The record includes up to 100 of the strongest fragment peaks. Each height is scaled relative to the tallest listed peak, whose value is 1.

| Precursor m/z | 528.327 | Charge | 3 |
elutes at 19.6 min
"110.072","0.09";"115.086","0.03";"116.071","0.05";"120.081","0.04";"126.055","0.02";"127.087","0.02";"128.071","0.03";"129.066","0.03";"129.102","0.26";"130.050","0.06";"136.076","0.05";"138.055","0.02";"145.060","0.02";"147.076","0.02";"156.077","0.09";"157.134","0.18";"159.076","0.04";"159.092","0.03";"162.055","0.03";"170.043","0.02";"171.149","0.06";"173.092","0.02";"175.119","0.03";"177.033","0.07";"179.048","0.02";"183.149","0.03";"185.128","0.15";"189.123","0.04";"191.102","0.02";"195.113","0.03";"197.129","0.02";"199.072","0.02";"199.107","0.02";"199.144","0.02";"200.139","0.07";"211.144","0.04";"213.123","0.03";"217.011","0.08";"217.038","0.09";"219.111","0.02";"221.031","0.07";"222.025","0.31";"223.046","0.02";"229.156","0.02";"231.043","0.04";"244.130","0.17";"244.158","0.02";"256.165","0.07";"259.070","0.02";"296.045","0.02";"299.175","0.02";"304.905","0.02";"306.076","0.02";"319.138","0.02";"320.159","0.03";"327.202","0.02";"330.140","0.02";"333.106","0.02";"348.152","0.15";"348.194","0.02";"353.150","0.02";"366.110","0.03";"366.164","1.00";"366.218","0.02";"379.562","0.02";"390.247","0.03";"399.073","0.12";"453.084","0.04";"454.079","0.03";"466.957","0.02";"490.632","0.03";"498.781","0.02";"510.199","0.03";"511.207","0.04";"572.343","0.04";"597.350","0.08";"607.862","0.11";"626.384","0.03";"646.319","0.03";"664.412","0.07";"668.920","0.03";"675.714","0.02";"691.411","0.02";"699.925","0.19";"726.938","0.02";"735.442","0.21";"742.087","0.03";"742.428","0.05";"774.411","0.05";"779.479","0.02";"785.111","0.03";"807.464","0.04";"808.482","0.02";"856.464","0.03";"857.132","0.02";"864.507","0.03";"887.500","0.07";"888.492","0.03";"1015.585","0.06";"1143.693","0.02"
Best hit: IAAIAKKIKERNLD, probability 0.99
PTMs: none
Elemental formula: C70H127N21O20
Calculated mass: 1581.9566 Da
Taxon: Hermetia illucens
Order not shown by the fragments: E10-N12, L13-D14
Peak labels: y5 (646.319); y6 (774.411); y7 (887.500); y8 (1015.585); y9 (1143.693); y9 2+ (572.343); y10 2+ (607.862); y11 2+ (664.412); y12 2+ (699.925); y13 2+ (735.442); y13 3+ (490.632); b2 (185.128); b3 (256.165); b12 2+ (668.920); y12-NH3 2+ (691.411); y13-NH3 2+ (726.938); a2 (157.134); AAIA internal (327.202)

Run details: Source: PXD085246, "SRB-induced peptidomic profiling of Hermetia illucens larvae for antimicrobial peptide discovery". In terms of species, the sample is from Hermetia illucens. The study looks for antimicrobial peptides that black soldier fly larvae make when challenged with the sulfate-reducing bacterium Desulfovibrio vulgaris. Fifth-instar larvae injected with D. vulgaris were compared with untreated control larvae by peptidomics, and upregulated peptides were screened as antimicrobial candidates. Sample details: material: whole larvae; time: fifth-instar larvae, 24 h after challenge; treatment: untreated control; extract: 8 M urea lysate, ultrafiltration filtrate (peptides). These are peptides measured without any protease digest. The peptide ions were fragmented by HCD; the mass spectrometer was Q Exactive HF-X.